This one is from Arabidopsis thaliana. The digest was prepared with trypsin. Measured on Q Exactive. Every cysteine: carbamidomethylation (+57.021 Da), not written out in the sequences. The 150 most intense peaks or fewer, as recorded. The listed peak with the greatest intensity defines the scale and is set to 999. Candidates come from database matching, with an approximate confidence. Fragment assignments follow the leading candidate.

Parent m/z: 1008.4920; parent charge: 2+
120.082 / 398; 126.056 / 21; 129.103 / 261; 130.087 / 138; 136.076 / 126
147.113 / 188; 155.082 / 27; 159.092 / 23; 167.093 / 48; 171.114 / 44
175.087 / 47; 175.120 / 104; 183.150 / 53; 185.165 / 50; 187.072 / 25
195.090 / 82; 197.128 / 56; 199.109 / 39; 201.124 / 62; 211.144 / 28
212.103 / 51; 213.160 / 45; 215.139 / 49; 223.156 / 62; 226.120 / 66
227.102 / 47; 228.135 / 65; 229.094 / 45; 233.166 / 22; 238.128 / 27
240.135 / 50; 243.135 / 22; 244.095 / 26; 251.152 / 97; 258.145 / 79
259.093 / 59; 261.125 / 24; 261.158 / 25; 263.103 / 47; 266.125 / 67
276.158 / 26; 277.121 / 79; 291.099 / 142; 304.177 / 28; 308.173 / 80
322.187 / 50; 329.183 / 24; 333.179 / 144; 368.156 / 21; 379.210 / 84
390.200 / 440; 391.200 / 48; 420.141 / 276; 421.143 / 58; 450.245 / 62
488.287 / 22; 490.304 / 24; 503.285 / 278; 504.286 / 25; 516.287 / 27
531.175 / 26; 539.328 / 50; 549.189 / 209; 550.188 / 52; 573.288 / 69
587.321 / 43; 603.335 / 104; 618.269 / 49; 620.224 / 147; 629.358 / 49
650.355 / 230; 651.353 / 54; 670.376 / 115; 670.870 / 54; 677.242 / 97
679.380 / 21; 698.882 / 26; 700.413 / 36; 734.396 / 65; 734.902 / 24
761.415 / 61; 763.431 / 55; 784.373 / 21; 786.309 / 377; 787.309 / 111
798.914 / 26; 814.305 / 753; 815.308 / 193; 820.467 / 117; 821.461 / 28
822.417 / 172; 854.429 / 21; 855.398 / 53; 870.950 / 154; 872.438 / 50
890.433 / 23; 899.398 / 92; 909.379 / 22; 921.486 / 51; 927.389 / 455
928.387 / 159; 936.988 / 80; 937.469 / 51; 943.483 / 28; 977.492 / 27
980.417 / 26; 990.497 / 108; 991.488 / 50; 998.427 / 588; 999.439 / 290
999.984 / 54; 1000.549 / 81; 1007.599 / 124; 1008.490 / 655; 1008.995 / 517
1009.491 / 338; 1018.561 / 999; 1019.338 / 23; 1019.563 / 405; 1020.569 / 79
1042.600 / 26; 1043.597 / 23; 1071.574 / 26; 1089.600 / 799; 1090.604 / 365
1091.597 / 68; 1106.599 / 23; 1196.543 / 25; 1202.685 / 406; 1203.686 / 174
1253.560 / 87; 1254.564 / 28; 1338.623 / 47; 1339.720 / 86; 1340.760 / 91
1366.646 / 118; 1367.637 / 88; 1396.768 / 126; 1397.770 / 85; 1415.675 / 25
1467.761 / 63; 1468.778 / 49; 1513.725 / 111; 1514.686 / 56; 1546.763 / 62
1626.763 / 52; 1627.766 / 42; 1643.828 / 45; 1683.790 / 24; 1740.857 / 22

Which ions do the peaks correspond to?
147.113 y1 | 276.158 y2 | 333.179 y3 | 390.200 y4 | 503.285 y5 | 650.355 y6 | 763.431 y7 | 820.467 y8 | 1018.561 y10 | 1089.600 y11 | 1202.685 y12 | 1339.720 y13 | 670.376 y13(2+) | 1396.768 y14 | 698.882 y14(2+) | 734.396 y15(2+) | 798.914 y16(2+) | 936.988 y18(2+) | 291.099 b2 | 420.141 b3 | 549.189 b4 | 620.224 b5 | 677.242 b6 | 814.305 b7 | 927.389 b8 | 998.427 b9 | 1196.543 b11 | 1253.560 b12 | 1366.646 b13 | 1513.725 b14 | 1626.763 b15 | 1683.790 b16 | 1740.857 b17 | 129.103 y1-H2O | 130.087 y1-NH3 | 258.145 y2-H2O | 1000.549 y10-H2O | 1071.574 y11-H2O | 854.429 y17-H2O(2+) | 531.175 b4-H2O | 909.379 b8-H2O | 980.417 b9-H2O | 618.269 b12-H2O(2+) | 263.103 a2 | 786.309 a7 | 899.398 a8 | 999.984 p-NH3(2+) | 1008.490 p(2+) | 167.093 internal GH-CO | 171.114 internal GL | 187.072 internal GE | 195.090 internal GH | 199.109 internal PT | 223.156 internal HL-CO | 228.135 internal LGG | 244.095 internal GGE | 251.152 internal HL | 259.093 internal EE | 266.125 internal AGH | 277.121 internal FE | 308.173 internal GHL | 322.187 internal HLA | 379.210 internal AGHL | 516.287 internal PTGLF | 120.082 immonium F | 391.200 y4 isotope | 421.143 b3 isotope | 504.286 y5 isotope | 550.188 b4 isotope | 651.353 y6 isotope | 734.902 y15(2+) isotope | 787.309 a7 isotope | 815.308 b7 isotope | 928.387 b8 isotope | 999.439 b9 isotope | 1008.995 p(2+) isotope | 1009.491 p(2+) 2nd isotope | 1019.563 y10 isotope | 1020.569 y10 2nd isotope | 1090.604 y11 isotope | 1203.686 y12 isotope | 1254.564 b12 isotope | 1397.770 y14 isotope | 1627.766 b15 isotope

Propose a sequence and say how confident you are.
(fo)-DFEEAGHLAPTGLFLGGEK (confidence 0.85); alternatively other (confidence 0.15)

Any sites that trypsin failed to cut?
Zero missed sites.